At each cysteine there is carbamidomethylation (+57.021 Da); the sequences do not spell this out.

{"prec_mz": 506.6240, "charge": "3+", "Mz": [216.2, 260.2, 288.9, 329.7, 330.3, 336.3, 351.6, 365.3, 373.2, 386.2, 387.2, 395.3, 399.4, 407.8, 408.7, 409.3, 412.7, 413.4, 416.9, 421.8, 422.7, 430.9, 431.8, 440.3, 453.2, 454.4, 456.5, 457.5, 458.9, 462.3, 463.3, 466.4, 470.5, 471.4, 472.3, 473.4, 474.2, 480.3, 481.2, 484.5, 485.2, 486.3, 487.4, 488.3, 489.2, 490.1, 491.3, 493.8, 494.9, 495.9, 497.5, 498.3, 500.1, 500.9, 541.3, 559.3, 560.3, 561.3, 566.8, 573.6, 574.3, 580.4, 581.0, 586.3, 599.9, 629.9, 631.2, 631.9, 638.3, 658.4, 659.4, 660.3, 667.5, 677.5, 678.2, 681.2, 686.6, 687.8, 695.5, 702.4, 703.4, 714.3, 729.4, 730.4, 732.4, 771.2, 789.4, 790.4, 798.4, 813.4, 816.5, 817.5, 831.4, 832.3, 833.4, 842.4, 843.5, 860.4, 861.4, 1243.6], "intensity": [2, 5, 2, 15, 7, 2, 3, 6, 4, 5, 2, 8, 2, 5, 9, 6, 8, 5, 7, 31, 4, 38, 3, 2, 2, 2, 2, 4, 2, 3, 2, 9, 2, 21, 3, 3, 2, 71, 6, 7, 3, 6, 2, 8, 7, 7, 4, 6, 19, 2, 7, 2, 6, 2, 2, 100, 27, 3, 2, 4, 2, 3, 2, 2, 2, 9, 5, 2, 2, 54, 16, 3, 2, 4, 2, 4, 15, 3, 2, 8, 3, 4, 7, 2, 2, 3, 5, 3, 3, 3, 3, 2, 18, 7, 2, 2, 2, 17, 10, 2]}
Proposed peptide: KPFLSESAVGELLK, almost certain, 99%
Modifications: none; Matched intensity: 63%; Backbone bonds with an ion: 7 of 13; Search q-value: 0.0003; Observed mass: 1516.850 Da; Order not fixed by the main ion series: P2-L4, S5-E6, G10-L12, L13-K14
Peak annotations: {"y2": 260.2, "y5": 559.3, "y6": 658.4, "y6^2": 329.7, "y7": 729.4, "y7^2": 365.3, "y8": 816.5, "y8^2": 408.7, "y13^2": 695.5, "b4": 486.3, "b6": 702.4, "b7": 789.4, "b7^2": 395.3, "b8": 860.4, "b8^2": 430.9, "b9^2": 480.3, "b12^2": 629.9, "y5-H2O": 541.3, "b8-H2O^2": 421.8, "b9-H2O^2": 471.4, "b13^2 or y13-H2O^2": 686.6, "b4 isotope": 487.4, "y5 isotope": 560.3, "y6 isotope": 659.4, "b6 isotope": 703.4, "y7 isotope": 730.4, "y8 isotope": 817.5, "b8 isotope": 861.4}

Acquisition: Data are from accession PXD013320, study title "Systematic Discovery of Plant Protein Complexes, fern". organism=Ceratopteris richardii. The sample: run type: fraction series; material: frond extract; extract: native extract, size exclusion chromatography. Proteolysis was carried out with trypsin. Analysis was carried out on Orbitrap Fusion. MS2 resolution: low (0.5 m/z tolerance).